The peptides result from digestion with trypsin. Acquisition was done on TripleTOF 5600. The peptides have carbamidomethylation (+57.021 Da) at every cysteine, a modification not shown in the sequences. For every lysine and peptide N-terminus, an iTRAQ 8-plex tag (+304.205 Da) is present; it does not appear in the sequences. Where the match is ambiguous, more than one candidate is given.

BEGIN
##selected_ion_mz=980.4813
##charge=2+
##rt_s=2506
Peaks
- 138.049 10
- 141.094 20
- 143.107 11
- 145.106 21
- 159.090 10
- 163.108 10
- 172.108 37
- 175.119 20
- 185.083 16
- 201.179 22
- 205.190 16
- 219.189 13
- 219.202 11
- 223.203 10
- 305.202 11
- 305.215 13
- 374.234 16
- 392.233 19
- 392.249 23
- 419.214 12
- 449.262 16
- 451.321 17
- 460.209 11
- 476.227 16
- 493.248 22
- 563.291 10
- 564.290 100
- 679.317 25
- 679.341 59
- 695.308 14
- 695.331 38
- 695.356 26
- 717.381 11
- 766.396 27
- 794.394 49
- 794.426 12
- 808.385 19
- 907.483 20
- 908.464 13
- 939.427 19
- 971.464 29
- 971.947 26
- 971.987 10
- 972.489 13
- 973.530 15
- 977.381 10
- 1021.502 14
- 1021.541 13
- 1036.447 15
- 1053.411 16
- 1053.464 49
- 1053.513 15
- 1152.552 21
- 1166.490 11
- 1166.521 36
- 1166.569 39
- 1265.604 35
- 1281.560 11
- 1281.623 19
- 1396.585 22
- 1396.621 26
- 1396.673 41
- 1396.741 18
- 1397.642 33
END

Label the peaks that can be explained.
y1 (175.12) | y4 (493.25) | y5 (679.34) | y6 (808.39) | y7 (939.43) | y8 (1053.46) | y9 (1166.52) | y10 (1265.60) | y11 (1396.67) | b1 (392.25) | b2 (449.26) | b3 (564.29) | b4 (695.33) | b5 (794.39) | b6 (907.48) | b7 (1021.54) | b8 (1152.55) | b9 (1281.62) | y4-NH3 (476.23) | y8-NH3 (1036.45) | parent-H2O^2+ (971.46) | parent-NH3^2+ (971.95) | W immonium (159.09) | tag ion (305.22)

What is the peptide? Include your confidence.
SGDMVINMEWGNFR
Probability correct: 99%

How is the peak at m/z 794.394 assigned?
The identity of the m/z 794.394 peak is b5: the first 5 residues (SGDMV), charge 1+.

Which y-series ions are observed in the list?
y1, y4, y5, y6, y7, y8, y9, y10 and y11.